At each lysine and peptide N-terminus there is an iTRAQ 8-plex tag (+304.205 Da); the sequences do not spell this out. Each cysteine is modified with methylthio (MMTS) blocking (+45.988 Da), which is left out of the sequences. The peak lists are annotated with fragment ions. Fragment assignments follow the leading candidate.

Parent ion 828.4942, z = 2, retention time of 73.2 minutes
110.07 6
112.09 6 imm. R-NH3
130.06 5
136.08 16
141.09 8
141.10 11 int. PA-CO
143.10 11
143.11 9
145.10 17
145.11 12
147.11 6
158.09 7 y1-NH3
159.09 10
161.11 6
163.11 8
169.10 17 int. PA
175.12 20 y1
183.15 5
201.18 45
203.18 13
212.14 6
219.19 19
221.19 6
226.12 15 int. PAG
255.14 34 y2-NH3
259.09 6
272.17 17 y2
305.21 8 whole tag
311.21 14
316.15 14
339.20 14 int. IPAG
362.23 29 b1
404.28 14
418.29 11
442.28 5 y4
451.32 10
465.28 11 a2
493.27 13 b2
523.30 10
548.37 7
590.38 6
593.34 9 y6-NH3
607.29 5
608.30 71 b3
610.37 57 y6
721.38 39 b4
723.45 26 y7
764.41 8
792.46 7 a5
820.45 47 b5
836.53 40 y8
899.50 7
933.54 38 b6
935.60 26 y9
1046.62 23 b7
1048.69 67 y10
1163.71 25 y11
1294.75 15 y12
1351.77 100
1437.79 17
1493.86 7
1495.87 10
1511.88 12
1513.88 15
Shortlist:
#1 GMDLVIIPAGLPR 0.50
#2 GMDLVIIPAGIPR 0.50
The I/L forms fit the peaks equally well.
Observed mass: 1654.974 Da

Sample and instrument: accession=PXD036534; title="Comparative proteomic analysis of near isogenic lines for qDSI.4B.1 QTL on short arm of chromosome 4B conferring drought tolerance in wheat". The sample was obtained from Triticum aestivum. Sample conditions: strain: near-isogenic line pair qDSI.4B.1-8; material: flag leaf; time: 7 days after anthesis; fraction: 8. The protease used was trypsin. The mass spectrometer was Q Exactive HF.